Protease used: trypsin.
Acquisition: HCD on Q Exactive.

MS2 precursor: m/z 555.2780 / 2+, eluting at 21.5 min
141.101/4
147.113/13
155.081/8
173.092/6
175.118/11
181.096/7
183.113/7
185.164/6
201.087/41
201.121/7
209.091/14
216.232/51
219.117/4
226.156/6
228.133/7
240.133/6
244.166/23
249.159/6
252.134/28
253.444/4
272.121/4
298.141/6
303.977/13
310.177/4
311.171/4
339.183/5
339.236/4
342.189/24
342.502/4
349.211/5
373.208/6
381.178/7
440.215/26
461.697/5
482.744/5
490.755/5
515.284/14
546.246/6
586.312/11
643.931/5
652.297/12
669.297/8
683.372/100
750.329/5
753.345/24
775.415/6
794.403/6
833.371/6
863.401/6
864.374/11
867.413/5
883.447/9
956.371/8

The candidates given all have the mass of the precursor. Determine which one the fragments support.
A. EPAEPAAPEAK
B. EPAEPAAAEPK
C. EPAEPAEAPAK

Result: B, EPAEPAAAEPK.

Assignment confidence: 0.99
Fragment assignments: 683.372 y7, 440.215 int PAAAE, 342.189 y7++, 244.166 y2, 209.091 b2-H2O, 515.284 y5, 147.113 y1, 586.312 y6, 883.447 y9, 794.403 y8-H2O, 298.141 b3, 240.133 int PAA, 373.208 y3, 226.156 y2-H2O, 490.755 y10++, 311.171 int PAAA